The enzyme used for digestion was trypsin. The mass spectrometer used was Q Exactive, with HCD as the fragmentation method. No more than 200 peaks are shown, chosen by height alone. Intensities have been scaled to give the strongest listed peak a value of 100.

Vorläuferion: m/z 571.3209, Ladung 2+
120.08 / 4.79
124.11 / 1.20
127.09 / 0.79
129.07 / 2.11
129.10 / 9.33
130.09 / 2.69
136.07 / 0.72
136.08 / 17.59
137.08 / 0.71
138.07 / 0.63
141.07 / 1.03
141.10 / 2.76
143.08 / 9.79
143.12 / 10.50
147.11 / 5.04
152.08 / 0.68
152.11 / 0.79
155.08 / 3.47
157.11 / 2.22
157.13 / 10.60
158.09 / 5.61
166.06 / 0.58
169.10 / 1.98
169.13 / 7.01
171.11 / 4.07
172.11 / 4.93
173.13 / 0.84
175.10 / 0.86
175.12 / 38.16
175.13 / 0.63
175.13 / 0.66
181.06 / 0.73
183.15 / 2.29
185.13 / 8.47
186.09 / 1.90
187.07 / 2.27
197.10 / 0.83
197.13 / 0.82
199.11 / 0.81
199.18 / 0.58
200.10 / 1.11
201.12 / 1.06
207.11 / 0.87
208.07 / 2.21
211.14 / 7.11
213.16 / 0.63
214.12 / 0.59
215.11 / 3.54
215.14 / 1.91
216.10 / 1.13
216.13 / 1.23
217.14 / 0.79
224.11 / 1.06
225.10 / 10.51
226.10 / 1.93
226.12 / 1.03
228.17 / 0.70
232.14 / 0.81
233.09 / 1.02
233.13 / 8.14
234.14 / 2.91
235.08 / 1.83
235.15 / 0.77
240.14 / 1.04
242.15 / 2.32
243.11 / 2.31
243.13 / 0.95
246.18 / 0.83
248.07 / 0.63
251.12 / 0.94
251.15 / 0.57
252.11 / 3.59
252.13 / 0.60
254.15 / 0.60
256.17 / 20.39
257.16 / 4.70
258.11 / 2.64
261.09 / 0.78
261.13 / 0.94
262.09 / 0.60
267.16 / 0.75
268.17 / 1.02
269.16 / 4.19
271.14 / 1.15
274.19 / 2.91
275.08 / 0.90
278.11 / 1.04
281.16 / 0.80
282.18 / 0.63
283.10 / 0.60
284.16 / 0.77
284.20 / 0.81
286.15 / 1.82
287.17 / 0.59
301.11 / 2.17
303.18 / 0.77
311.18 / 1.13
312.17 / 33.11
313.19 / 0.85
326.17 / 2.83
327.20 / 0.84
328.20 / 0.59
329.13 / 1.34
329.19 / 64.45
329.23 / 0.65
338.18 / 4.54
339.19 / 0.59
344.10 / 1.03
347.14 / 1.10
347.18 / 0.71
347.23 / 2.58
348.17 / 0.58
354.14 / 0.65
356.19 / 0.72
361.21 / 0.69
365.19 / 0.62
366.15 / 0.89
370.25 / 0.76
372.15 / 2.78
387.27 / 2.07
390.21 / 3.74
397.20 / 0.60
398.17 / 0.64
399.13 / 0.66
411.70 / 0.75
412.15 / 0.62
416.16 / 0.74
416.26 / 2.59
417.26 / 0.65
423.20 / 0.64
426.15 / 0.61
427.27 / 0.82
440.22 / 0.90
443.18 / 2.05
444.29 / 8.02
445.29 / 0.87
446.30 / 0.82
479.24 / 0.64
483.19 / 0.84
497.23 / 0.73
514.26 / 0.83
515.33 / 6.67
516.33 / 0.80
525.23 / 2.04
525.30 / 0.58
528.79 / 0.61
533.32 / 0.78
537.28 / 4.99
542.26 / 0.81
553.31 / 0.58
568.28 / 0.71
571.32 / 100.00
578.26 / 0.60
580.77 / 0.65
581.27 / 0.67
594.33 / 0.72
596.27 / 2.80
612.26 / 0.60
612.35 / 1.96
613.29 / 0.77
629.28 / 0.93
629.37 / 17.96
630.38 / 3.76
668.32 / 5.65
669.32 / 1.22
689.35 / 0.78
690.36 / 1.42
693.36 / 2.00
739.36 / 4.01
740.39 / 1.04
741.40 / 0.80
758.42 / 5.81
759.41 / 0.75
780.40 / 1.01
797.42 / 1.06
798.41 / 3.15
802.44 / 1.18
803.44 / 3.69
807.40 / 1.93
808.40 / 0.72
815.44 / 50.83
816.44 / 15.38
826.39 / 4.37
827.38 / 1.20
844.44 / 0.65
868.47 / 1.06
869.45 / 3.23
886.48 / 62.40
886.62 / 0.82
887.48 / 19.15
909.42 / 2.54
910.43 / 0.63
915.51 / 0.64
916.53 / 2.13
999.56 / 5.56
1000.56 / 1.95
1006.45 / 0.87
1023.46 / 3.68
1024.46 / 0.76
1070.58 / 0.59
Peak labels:
175.12  y(1)
274.19  y(2)
387.27  y(3)
444.29  y(4)
515.33  y(5)
629.37  y(6)
758.42  y(7)
815.44  y(8)
886.48  y(9)
999.56  y(10)
143.08  b(2)
256.17  b(3)
327.20  b(4)
157.11  y(1)-H2O
158.09  y(1)-NH3
257.16  y(2)-NH3
370.25  y(3)-NH3
427.27  y(4)-NH3
612.35  y(6)-NH3
797.42  y(8)-H2O
798.41  y(8)-NH3
869.45  y(9)-NH3
228.17  a(3)
571.32  p(2+)
129.07  internal AG
143.12  internal GL-CO
157.13  internal AI-CO
171.11  internal GL
185.13  internal AI
186.09  internal NA
187.07  internal GE
213.16  internal LV
242.15  internal IAG
243.11  internal NAG
258.11  internal AGE
283.10  internal GEN-H2O
301.11  internal GEN
313.19  internal AIAG
356.19  internal NAGL
372.15  internal AGEN
445.29  y(4)+i
516.33  y(5)+i
630.38  y(6)+i
816.44  y(8)+i
887.48  y(9)+i
1000.56  y(10)+i
ID: AAIAGENAGLVR
Confidence: 0.99
Could also be: none found
Modifications: none | Formula: C48H84N16O16 | Explained intensity: 56% | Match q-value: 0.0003 | Neutral mass: 1140.627 Da | Residues whose order the peaks leave open: none